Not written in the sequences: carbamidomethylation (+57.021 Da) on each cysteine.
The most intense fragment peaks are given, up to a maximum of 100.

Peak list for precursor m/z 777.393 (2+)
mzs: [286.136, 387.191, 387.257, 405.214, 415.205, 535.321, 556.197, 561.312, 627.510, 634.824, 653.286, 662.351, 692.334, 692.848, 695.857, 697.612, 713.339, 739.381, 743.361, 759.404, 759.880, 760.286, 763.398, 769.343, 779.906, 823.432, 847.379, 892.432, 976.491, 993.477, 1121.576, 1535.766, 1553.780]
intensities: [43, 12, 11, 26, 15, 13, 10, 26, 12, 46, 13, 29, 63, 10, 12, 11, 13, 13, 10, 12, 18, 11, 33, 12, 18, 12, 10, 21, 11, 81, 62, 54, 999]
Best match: GIDFKTEEETTRK
Estimated probability: 99%
Modified residues: none
Molecular formula: C66H108N18O25
Cleavages seen: 6 of 12
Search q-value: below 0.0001
Protein match: Elongation factor G (fusA, B8H414)
Species: Caulobacter vibrioides
Precursor neutral mass: 1552.771 Da
Fragment ions: {"763.398": "y6", "892.432": "y7", "993.477": "y8", "1121.576": "y9", "634.824": "y10(2+)", "692.334": "y11(2+)", "286.136": "b3", "561.312": "b5", "662.351": "b6", "415.205": "b4-H2O", "387.191": "b7-H2O(2+)", "1553.780": "precursor"}

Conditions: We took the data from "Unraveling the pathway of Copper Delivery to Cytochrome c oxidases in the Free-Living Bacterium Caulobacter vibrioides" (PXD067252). The sample material stems from Caulobacter vibrioides NA1000. Experimental condition: strain: NA1000; material: whole cells. Digestion protease: trypsin. The spectra were recorded on timsTOF Pro.